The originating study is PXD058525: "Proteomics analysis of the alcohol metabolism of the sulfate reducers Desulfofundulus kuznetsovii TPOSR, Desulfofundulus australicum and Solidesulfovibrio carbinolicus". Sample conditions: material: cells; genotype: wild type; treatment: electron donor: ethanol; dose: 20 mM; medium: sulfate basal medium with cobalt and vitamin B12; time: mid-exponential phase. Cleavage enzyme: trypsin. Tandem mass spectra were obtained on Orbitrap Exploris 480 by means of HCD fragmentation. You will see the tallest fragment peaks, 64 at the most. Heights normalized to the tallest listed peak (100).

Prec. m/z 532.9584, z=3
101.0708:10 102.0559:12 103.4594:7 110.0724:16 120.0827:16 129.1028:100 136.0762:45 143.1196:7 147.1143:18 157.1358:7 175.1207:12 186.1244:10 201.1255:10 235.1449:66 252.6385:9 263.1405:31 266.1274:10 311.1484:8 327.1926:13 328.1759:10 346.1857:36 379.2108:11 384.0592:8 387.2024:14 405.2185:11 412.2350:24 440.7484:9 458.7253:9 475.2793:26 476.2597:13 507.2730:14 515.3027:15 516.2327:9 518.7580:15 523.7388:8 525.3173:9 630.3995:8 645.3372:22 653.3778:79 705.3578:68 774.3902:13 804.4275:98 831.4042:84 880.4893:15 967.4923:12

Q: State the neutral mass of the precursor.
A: 1595.853 Da, which is the difference m/z − 1.00728 multiplied by 3.

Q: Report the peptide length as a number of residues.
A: A total of 14 residues.

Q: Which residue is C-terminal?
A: K = lysine.

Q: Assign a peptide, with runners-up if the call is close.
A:
1. LRYPDEGIGAIHQK: 99%

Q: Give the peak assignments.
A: y1 at 147.1143 | y3 at 412.2350 | y4 at 525.3173 | y6 at 653.3778 | y6²⁺ at 327.1926 | b5 at 645.3372 | b6 at 774.3902 | b7 at 831.4042 | y1-H2O at 129.1028 | internal IHQ at 379.2108 | immonium Q at 101.0708 | immonium E at 102.0559 | immonium H at 110.0724 | immonium Y at 136.0762

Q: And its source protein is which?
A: Transglycosylase (C3Y92_05050, A0A4V0YQK7, Solidesulfovibrio carbinolicus), residues 211 to 224.

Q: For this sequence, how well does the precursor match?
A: The deviation from the calculated m/z of 532.9546 is +7.1 ppm.